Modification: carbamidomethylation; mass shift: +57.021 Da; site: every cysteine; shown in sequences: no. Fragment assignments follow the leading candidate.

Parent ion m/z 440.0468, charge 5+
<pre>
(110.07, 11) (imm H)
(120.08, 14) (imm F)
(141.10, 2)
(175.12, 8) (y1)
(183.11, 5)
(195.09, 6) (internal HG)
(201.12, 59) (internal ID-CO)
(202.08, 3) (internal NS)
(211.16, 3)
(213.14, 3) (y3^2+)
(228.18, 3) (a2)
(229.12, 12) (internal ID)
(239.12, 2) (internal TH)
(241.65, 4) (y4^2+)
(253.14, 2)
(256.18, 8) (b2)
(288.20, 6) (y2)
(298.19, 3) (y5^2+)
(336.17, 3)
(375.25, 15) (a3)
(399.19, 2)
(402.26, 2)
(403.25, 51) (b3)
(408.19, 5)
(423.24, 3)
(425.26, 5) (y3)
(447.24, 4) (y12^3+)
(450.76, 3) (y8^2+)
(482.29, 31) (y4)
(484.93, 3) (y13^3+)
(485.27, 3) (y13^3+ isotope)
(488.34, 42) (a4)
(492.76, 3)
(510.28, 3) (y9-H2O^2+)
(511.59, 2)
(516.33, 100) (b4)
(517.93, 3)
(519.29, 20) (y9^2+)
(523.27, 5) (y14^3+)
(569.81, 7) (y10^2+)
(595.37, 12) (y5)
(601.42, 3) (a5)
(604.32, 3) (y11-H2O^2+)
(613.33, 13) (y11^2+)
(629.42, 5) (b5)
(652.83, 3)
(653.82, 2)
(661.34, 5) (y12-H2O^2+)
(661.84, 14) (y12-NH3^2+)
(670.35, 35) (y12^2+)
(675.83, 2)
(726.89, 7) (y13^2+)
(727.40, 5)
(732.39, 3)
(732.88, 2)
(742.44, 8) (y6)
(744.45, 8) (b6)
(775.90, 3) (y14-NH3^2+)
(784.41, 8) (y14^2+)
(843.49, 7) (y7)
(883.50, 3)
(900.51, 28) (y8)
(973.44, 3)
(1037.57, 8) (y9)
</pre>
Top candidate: RVFLIDLNSTHGTFLGHIR
Estimated confidence: 99%
Other candidates: none found
Theoretical neutral mass: 2195.1964 Da; Precursor mass error: +0.6 ppm; Intensity explained: 91%; Bonds covered: 17 of 18; From protein: Nuclear inhibitor of protein phosphatase 1 (PPP1R8, Q12972); Residues the ladder does not order: R1-V2

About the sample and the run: Source organism: Homo sapiens. The protease used was trypsin. Method used for fragmentation: HCD.